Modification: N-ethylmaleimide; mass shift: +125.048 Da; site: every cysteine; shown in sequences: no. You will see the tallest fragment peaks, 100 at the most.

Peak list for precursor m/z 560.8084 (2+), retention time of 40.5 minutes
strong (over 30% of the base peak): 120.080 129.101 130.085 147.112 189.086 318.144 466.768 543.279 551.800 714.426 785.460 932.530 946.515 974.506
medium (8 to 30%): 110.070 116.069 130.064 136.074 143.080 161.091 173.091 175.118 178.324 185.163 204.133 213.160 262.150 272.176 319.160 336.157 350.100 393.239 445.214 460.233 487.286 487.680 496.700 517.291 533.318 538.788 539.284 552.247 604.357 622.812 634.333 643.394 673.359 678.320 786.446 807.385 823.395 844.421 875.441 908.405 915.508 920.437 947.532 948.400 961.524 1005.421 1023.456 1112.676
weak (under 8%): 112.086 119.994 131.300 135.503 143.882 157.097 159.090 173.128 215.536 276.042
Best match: STFAARPSGVK, 0.99
Elemental formula: C49H81N15O15 | Monoisotopic mass: 1119.6037 Da | Matched intensity: 62% | Backbone bonds with an ion: 8 of 10 | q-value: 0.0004 | Peptide ends: one end was not made by the enzyme | Stretches of unproven order: P7-G9
Fragment ions: 112.086 is imm R-NH3, 120.080 is imm F, 129.101 is y1-H2O, 130.085 is y1-NH3, 143.080 is internal AA, 147.112 is y1, 157.097 is internal GV, 161.091 is a2, 189.086 is b2, 318.144 is b3-H2O, 336.157 is b3, 393.239 is y8²⁺, 466.768 is y9²⁺, 487.286 is y5, 517.291 is y10²⁺, 551.800 is prec-H2O²⁺, 634.333 is b6, 643.394 is y6, 714.426 is y7, 785.460 is y8, 875.441 is b9, 915.508 is y9-NH3, 932.530 is y9, 946.515 is a10, 974.506 is b10

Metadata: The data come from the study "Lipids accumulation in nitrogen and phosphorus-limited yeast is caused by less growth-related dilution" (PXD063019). The study covers Yarrowia lipolytica and Rhodotorula toruloides. Conditions of this sample: strain: IFO0880; material: cells; method: label-free data-dependent acquisition, Orbitrap Fusion Lumos. The protease here was trypsin. Fragmentation mode: HCD.